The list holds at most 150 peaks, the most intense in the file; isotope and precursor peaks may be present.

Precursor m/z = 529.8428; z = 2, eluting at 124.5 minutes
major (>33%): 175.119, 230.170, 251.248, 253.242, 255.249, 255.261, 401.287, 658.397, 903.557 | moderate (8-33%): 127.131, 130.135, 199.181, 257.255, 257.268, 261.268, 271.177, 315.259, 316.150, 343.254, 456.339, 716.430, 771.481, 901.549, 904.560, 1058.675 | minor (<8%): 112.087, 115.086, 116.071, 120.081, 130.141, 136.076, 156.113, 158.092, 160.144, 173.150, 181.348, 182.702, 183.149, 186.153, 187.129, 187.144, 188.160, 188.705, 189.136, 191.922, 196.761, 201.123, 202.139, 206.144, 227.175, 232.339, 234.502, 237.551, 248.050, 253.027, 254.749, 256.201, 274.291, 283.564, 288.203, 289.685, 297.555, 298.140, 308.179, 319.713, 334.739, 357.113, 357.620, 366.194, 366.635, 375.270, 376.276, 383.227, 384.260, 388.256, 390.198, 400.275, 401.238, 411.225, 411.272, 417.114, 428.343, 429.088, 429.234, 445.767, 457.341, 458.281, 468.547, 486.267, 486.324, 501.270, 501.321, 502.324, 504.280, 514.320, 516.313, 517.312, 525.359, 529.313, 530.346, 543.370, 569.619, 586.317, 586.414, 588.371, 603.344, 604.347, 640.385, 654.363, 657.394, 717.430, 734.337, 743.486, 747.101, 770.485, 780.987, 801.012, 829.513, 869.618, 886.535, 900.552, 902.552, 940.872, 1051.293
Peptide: (tmt)-IISDLLR - fair or (tmt)-LISDIIR - speculative
These differ only by I and L, which have the same mass.
Peak labels, taking the likeliest candidate: [(112.09, "R-NH3 immonium"), (127.13, "reporter"), (130.14, "reporter"), (130.14, "reporter"), (158.09, "y1-NH3"), (175.12, "y1"), (230.17, "cleaved tag"), (271.18, "y2-NH3"), (288.20, "y2"), (298.14, "ISD-H2O internal"), (315.26, "a1"), (316.15, "ISD internal"), (343.25, "b1"), (384.26, "y3-NH3"), (401.29, "y3"), (428.34, "a2"), (429.23, "ISDL internal"), (456.34, "b2"), (457.34, "b2 isotope"), (516.31, "y4"), (517.31, "y4 isotope"), (525.36, "b3-H2O"), (543.37, "b3"), (586.32, "y5-NH3"), (603.34, "y5"), (604.35, "y5 isotope"), (640.39, "b4-H2O"), (658.40, "b4"), (716.43, "y6"), (717.43, "y6 isotope"), (743.49, "a5"), (771.48, "b5"), (1058.68, "p")]

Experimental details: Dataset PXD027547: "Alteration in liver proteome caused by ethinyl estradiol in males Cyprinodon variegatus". Source species: Cyprinodon variegatus. Digestion: trypsin. The data come from LTQ Orbitrap Elite.